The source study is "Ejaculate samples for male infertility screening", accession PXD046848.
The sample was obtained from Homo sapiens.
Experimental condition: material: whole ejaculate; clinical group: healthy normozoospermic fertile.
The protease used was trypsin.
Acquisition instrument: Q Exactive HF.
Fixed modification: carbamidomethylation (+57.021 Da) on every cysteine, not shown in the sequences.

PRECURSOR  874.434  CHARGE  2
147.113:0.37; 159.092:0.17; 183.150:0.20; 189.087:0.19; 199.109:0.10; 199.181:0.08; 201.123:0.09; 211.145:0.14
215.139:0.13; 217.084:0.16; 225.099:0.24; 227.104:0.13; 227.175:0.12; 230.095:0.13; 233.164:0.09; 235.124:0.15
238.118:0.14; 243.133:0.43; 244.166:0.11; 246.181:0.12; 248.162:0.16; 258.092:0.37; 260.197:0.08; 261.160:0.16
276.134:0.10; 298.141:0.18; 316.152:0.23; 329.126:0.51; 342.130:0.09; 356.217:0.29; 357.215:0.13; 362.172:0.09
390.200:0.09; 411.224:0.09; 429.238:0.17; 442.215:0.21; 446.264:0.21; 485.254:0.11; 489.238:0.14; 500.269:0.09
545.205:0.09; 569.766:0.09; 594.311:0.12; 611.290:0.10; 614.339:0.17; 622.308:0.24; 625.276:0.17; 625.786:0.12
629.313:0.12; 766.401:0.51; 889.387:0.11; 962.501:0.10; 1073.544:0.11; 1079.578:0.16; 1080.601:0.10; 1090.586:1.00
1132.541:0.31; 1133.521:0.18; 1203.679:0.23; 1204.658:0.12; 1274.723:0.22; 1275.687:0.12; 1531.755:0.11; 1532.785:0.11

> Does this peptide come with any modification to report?
No modification to report.

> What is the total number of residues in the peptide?
Its length is 15 residues.

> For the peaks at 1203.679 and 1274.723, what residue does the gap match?
They sit 71.044 apart, and that matches alanine (A) (residue mass 71.037).

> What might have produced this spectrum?
1) SEPCALPERPSLYTK | 99%

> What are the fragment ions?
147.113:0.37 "y1"; 159.092:0.17 "unknown"; 183.150:0.20 "unknown"; 189.087:0.19 "a2"; 199.109:0.10 "unknown"; 199.181:0.08 "unknown"; 201.123:0.09 "unknown"; 211.145:0.14 "unknown"
215.139:0.13 "unknown"; 217.084:0.16 "b2"; 225.099:0.24 "unknown"; 227.104:0.13 "unknown"; 227.175:0.12 "unknown"; 230.095:0.13 "unknown"; 233.164:0.09 "unknown"; 235.124:0.15 "unknown"
238.118:0.14 "unknown"; 243.133:0.43 "unknown"; 244.166:0.11 "unknown"; 246.181:0.12 "unknown"; 248.162:0.16 "y2"; 258.092:0.37 "unknown"; 260.197:0.08 "unknown"; 261.160:0.16 "unknown"
276.134:0.10 "unknown"; 298.141:0.18 "unknown"; 316.152:0.23 "unknown"; 329.126:0.51 "unknown"; 342.130:0.09 "unknown"; 356.217:0.29 "unknown"; 357.215:0.13 "unknown"; 362.172:0.09 "unknown"
390.200:0.09 "unknown"; 411.224:0.09 "y3"; 429.238:0.17 "unknown"; 442.215:0.21 "PCAL internal"; 446.264:0.21 "unknown"; 485.254:0.11 "unknown"; 489.238:0.14 "unknown"; 500.269:0.09 "unknown"
545.205:0.09 "b5"; 569.766:0.09 "unknown"; 594.311:0.12 "y5-NH3"; 611.290:0.10 "unknown"; 614.339:0.17 "unknown"; 622.308:0.24 "unknown"; 625.276:0.17 "unknown"; 625.786:0.12 "unknown"
629.313:0.12 "unknown"; 766.401:0.51 "y13++"; 889.387:0.11 "unknown"; 962.501:0.10 "unknown"; 1073.544:0.11 "unknown"; 1079.578:0.16 "unknown"; 1080.601:0.10 "unknown"; 1090.586:1.00 "y9"
1132.541:0.31 "unknown"; 1133.521:0.18 "unknown"; 1203.679:0.23 "y10"; 1204.658:0.12 "unknown"; 1274.723:0.22 "y11"; 1275.687:0.12 "unknown"; 1531.755:0.11 "unknown"; 1532.785:0.11 "unknown"

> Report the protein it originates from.
Prostate-specific antigen (KLK3, P07288), residues 231 to 245.

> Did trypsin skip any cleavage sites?
There are none.

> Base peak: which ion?
The peak at m/z 1090.586 is assigned to y9, which represents the last 9 residues (PERPSLYTK), charge 1+.